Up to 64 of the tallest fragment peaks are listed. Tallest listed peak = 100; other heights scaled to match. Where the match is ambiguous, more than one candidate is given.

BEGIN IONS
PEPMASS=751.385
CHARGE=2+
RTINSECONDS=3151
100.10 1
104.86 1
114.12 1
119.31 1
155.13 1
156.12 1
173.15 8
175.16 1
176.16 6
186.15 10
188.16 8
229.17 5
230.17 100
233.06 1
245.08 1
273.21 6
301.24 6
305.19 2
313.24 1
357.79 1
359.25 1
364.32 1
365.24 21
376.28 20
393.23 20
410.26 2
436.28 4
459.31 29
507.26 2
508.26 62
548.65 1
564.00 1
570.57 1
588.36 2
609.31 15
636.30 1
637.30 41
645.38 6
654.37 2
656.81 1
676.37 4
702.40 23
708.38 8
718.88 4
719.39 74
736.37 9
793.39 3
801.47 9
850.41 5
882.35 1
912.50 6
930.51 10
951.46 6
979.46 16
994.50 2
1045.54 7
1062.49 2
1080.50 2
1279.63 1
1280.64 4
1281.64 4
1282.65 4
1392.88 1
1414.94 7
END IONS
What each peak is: 376.28 = y1 +K[+229.1629] | 994.50 = y7 | 393.23 = b1 +[+229.1629]-Y | 508.26 = b2 +D | 637.30 = b3 +E | 736.37 = b4 +V | 793.39 = b5 +G | 850.41 = b6 +G | 979.46 = b7 +E | 359.25 = y1-NH3 | 459.31 = y2-CH4SO | 588.36 = y3-CH4SO | 645.38 = y4-CH4SO | 702.40 = y5-CH4SO | 801.47 = y6-CH4SO | 930.51 = y7-CH4SO | 1045.54 = y8-CH4SO | 1062.49 = b8-CH4SO | 365.24 = a1 | 609.31 = a3 | 708.38 = a4 | 951.46 = a7 | 719.39 = precursor-CH4SO^2+ | 230.17 = tag ion
Best match: [+229.1629]-YDEVGGEM[+15.9949]K[+229.1629]
Reliability: confident, 99%
Monoisotopic mass: 1500.7536 Da
Explained intensity: 81%
Backbone bonds with an ion: 8 of 8
Neutral mass: 1500.755 Da
Order not shown by the fragments: none

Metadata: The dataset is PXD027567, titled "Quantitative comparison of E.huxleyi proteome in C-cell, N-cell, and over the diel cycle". Sampled organism(s): Emiliania huxleyi. The digest was prepared with trypsin. Acquisition details: instrument Q Exactive HF, fragmentation HCD.